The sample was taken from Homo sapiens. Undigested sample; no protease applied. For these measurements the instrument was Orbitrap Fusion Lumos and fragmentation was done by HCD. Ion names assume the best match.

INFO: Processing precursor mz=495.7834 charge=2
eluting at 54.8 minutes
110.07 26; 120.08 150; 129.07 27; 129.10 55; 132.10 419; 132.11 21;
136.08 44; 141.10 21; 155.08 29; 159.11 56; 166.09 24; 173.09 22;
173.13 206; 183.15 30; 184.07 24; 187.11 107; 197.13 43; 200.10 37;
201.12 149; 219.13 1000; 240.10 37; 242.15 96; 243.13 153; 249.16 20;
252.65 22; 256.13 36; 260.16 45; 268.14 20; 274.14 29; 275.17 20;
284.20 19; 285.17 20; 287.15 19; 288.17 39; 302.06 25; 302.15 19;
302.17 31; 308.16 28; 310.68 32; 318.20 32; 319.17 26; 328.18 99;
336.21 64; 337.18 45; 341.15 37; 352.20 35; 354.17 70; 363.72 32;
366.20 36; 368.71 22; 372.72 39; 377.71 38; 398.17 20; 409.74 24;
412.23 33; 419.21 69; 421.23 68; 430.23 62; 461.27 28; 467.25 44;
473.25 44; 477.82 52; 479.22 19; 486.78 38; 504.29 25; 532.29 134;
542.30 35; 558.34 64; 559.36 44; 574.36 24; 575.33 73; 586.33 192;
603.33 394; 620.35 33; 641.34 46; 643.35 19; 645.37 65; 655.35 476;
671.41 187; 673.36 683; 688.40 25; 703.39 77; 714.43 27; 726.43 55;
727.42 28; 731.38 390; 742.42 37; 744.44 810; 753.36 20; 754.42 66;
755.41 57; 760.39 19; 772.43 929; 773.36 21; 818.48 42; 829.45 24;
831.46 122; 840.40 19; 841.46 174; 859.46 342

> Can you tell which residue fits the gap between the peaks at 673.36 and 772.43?
Gap: 99.07 | Match: valine (V) | Residue mass: 99.07

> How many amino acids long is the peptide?
Residue count: 9.

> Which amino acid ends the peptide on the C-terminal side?
L/I, that is, leucine or isoleucine.

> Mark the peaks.
132.10 is y1; 159.11 is int. SV-CO; 187.11 is int. SV; 201.12 is y2-H2O; 219.13 is y2; 256.13 is int. SVS-H2O; 268.14 is b2-NH3; 274.14 is int. SVS; 285.17 is b2; 318.20 is y3; 328.18 is b6-H2O^2; 337.18 is b6^2; 377.71 is b7-H2O^2; 421.23 is b8-H2O^2; 430.23 is b8^2; 473.25 is b4; 486.78 is p-H2O^2; 558.34 is a5; 586.33 is b5; 645.37 is a6; 655.35 is b6-H2O; 673.36 is b6; 744.44 is a7; 754.42 is b7-H2O; 772.43 is b7; 841.46 is b8-H2O; 859.46 is b8

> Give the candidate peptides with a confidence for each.
* QRSTLSVSL (0.99)

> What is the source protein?
Phosphatidylinositol 3,4,5-trisphosphate-dependent Rac exchanger 1 protein (PREX1, Q8TCU6), residues 1588 to 1596.

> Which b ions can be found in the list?
b2, b4, b5, b6, b7 and b8.

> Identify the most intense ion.
At m/z 219.13 the ion is y2, which denotes the last 2 residues (SL), charge 1+.

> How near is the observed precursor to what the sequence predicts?
Calc. m/z 495.7826, error +1.7 ppm.